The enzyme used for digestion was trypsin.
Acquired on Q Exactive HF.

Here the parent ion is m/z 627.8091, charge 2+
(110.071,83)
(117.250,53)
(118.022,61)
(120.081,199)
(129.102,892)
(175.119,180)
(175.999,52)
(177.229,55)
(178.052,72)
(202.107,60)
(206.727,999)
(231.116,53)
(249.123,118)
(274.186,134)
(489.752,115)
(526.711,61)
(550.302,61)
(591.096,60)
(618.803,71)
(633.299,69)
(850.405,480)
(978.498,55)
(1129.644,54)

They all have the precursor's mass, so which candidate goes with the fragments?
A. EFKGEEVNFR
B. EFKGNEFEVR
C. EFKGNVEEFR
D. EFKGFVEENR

Answer: B

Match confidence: near certain
Peak labels: 120.081 = immonium F, 175.119 = y1, 249.123 = a2, 274.186 = y2, 489.752 = y8++, 550.302 = y4, 618.803 = precursor-H2O++, 850.405 = y7, 978.498 = y8